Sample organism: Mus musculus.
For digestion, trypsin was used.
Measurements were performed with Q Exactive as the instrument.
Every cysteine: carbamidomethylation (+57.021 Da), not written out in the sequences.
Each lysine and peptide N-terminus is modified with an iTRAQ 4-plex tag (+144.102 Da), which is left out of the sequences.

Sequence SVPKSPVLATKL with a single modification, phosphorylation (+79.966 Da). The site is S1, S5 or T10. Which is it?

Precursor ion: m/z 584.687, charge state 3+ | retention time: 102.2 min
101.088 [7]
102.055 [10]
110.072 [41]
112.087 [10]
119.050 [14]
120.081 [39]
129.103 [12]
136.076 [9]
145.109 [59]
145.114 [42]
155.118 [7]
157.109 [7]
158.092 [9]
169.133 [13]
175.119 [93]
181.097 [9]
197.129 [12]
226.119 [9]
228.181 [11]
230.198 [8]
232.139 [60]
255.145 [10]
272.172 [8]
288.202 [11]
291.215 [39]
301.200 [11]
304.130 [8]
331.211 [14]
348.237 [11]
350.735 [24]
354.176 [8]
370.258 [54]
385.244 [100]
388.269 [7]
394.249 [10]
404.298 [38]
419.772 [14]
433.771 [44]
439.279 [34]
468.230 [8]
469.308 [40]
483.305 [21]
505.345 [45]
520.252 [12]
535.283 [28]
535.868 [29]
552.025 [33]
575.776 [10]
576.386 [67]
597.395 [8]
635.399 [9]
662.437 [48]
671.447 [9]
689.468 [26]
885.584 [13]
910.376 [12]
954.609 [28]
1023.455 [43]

It is S5, and not S1, that fits b1 at 232.139, b2 at 331.211 and b4++ at 350.735. The ions y3 at 505.345, y4 at 576.386 and y5 at 689.468 fit S5 and not T10. Modification site S5, peptide SVPKS[Phospho]PVLATKL.

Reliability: 99%
Matched peaks: intact tag 145.11, int. VP-CO 169.13, int. VP 197.13, b1 232.14, b2 331.21, b4++ 350.74, int. PK 370.26, b5-H3PO4++ 385.24, y2 404.30, b6-H3PO4++ 433.77, b7-H3PO4++ 483.31, y3 505.35, precursor-H3PO4+++ 552.03, y4 576.39, y10-H3PO4++ 662.44, y5-H2O 671.45, y5 689.47, y7 885.58, y8-H3PO4 954.61